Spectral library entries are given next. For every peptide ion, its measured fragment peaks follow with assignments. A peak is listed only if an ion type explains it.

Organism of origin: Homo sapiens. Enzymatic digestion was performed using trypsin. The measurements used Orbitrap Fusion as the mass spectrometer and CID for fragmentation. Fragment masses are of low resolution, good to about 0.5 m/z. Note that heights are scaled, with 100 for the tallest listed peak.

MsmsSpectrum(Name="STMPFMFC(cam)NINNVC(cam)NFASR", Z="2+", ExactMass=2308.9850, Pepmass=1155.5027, Mz=[480.31, 594.27, 737.33, 754.31, 755.30, 853.38, 854.37, 967.43, 968.41, 996.22, 1061.65, 1081.46, 1082.45, 1194.49, 1195.54, 1211.40, 1212.42, 1213.49, 1229.51, 1230.47, 1308.60, 1309.58, 1343.52, 1344.58, 1468.61, 1469.57, 1538.67, 1539.57, 1540.56, 1556.56, 1557.56, 1615.68, 1616.64, 1746.66, 1747.65, 1977.79, 1978.76], abundance=[3, 7, 3, 34, 13, 10, 5, 15, 7, 100, 28, 34, 21, 10, 7, 4, 7, 4, 10, 5, 14, 9, 4, 3, 21, 18, 3, 9, 6, 10, 9, 18, 16, 7, 6, 3, 3], label=["y4", "y5", "y6-NH3", "y6", "y6+i", "y7", "y7+i", "y8", "y8+i", "y16(2+)", "y17(2+)", "y9", "y9+i", "y10", "y10+i", "b10-H2O", "b10-NH3", "b10-NH3+i", "b10", "b10+i", "y11", "y11+i", "b11", "b11+i", "y12", "y12+i", "b13-H2O", "b13-NH3", "b13-NH3+i", "b13", "b13+i", "y13", "y13+i", "y14", "y14+i", "b16", "b16+i"])
Confidence: near certain, 99%